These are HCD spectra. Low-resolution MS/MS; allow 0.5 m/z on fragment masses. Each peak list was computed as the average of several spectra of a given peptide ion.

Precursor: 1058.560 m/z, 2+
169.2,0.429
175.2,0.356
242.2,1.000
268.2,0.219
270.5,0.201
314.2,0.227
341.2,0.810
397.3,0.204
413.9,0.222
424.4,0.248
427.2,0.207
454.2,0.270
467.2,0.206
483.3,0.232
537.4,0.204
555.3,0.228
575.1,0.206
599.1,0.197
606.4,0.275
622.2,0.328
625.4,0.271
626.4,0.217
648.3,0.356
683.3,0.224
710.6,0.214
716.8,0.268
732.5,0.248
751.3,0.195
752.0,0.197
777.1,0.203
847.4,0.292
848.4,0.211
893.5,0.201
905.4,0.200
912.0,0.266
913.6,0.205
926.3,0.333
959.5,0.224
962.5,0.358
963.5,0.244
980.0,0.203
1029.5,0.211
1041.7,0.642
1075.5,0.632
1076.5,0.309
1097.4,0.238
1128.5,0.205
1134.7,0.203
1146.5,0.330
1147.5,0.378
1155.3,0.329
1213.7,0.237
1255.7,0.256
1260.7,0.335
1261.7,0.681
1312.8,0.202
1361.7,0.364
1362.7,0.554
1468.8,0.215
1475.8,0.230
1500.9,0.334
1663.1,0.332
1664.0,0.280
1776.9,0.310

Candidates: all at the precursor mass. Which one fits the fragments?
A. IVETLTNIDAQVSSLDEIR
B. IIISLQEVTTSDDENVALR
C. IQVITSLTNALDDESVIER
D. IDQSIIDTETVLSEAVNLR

Candidate C.

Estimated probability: 99%
Interpreted peaks:
m/z 175.2: y1
m/z 242.2: b2
m/z 341.2: b3
m/z 454.2: b4
m/z 537.4: b5-18
m/z 555.3: b5
m/z 625.4: b6-17
m/z 732.5: y6
m/z 847.4: y7
m/z 962.5: y8
m/z 963.5: y8+i
m/z 1041.7: b10
m/z 1075.5: y9
m/z 1076.5: y9+i
m/z 1128.5: y10-18
m/z 1146.5: y10
m/z 1260.7: y11
m/z 1361.7: y12
m/z 1663.1: y15
m/z 1664.0: y15+i